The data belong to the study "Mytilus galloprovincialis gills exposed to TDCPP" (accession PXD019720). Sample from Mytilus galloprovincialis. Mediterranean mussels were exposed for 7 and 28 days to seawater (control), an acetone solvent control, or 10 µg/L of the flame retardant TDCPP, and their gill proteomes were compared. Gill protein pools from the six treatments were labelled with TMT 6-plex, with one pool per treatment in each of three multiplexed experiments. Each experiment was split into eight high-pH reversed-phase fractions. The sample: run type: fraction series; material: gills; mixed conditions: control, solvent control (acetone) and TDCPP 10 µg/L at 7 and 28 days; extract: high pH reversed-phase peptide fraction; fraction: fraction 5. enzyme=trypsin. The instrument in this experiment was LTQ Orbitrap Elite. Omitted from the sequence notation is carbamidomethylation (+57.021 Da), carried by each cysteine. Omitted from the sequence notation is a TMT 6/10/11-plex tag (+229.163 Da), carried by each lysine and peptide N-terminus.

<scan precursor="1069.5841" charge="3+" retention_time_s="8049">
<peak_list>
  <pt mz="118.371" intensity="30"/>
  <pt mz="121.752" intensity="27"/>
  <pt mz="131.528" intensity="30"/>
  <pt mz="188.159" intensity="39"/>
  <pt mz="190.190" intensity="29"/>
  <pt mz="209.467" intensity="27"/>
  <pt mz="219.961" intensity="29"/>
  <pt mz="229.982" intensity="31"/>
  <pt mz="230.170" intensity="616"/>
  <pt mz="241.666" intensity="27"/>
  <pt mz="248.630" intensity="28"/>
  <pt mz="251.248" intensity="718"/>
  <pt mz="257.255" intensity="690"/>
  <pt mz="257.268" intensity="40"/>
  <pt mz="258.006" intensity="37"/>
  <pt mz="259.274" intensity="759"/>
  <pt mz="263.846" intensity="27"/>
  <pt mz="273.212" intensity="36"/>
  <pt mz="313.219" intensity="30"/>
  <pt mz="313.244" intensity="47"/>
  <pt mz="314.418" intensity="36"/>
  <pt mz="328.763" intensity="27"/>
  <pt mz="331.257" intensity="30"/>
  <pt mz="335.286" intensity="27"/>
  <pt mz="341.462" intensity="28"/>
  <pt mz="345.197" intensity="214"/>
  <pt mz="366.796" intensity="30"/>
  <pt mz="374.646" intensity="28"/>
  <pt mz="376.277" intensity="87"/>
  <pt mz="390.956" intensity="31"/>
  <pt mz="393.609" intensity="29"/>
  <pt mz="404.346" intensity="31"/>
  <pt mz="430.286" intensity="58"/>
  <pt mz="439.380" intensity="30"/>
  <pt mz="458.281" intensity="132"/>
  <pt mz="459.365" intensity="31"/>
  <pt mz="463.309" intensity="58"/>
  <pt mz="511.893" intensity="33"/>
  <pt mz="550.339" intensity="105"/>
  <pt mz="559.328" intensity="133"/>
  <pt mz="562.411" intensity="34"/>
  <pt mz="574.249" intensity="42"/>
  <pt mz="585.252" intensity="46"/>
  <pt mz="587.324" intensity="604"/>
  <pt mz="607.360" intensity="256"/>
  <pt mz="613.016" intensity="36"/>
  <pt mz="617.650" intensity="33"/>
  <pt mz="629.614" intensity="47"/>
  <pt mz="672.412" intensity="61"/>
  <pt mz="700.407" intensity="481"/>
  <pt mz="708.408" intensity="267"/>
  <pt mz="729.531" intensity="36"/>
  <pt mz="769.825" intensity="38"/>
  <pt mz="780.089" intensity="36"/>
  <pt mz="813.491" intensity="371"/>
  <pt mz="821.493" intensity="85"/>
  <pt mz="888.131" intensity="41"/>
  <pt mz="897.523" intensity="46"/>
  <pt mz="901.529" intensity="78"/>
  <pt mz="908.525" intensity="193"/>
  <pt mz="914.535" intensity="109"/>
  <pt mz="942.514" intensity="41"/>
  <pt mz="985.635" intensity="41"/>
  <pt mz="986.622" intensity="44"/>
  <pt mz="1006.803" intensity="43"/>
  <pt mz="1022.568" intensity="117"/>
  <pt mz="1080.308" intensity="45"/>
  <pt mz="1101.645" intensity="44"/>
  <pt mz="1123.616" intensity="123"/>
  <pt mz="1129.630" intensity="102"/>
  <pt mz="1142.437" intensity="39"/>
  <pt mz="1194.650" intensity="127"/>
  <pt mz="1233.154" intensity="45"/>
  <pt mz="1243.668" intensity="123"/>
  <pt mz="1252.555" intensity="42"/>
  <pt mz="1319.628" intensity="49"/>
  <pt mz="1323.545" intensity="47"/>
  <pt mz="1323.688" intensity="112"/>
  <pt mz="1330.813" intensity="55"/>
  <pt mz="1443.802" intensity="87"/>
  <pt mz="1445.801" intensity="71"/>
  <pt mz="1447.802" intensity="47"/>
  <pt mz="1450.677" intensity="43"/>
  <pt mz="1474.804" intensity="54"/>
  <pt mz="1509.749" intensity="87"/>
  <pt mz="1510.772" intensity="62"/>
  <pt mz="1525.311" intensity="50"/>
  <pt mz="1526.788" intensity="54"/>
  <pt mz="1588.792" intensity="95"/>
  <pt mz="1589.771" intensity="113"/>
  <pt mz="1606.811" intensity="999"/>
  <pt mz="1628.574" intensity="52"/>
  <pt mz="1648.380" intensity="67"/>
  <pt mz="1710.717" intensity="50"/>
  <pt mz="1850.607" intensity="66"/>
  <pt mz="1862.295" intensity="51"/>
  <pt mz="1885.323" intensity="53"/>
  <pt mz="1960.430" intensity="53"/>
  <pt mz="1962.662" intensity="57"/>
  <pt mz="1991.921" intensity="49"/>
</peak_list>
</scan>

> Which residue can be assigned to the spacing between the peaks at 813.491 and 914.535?
The gap amounts to 101.044; the matching residue is threonine (T) at residue mass 101.048.

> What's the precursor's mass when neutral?
From (m/z − 1.00728) × 3 we get 3205.730 Da.

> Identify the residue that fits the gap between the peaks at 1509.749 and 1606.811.
The gap amounts to 97.062; the matching residue is proline (P) at residue mass 97.053.

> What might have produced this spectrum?
* DLEIITTNNKPGEEATNSLTGSSK (prob. 0.99)

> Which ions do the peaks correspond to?
y14: 1606.811
intact tag: 230.170
b3: 587.324
b4: 700.407
b5: 813.491
y5: 708.408
y4: 607.360
b1: 345.197
y7: 908.525
a3: 559.328
b2: 458.281
y10: 1194.650
y9: 1123.616
b9: 1243.668
y8: 1022.568
y14-NH3: 1589.771
y11: 1323.688
b6: 914.535
y3: 550.339
b8: 1129.630
y14-H2O: 1588.792
y13: 1509.749
y1: 376.277
y6: 821.493
a4: 672.412
a2: 430.286
y2: 463.309
int PGEEAT: 585.252

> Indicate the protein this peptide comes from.
Uncharacterized protein (MGAL_10B030373, A0A8B6DR16), residues 1076 to 1099.

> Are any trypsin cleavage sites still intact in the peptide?
None were missed.